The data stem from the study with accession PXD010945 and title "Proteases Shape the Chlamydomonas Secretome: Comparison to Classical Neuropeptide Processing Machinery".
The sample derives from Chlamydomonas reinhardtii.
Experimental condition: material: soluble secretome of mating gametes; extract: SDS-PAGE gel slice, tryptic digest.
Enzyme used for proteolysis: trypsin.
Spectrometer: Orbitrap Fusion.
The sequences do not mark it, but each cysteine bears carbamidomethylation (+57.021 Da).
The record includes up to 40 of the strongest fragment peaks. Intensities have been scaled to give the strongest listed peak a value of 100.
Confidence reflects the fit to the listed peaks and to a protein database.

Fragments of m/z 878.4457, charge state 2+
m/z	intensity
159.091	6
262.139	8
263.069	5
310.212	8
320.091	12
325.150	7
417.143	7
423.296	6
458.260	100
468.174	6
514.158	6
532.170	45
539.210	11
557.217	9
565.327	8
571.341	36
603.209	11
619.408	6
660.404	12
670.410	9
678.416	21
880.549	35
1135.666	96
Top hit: ETGM[+15.9949]DAPGTPLVLPVDK (fairly high)
Mods: oxidation on M4
Error: +0.5 ppm
Cleavages seen: 6 of 16
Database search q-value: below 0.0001
Organism: Chlamydomonas reinhardtii
Residues whose order the peaks leave open: E1-A6, P7-T9, P10-L11, P14-V15, D16-K17
Identified fragments: 458.26 -> y4+, 1135.67 -> y11+, 532.17 -> b5-H2O+, 571.34 -> y5+, 880.55 -> y8+, 320.09 -> int GM[+15.9949]D, 603.21 -> b6-H2O+, 557.22 -> b6-CH4SO+, 670.41 -> y6+, 262.14 -> y2+, 310.21 -> int PLV, 417.14 -> b4-H2O+, 423.30 -> int PLVL, 263.07 -> int M[+15.9949]D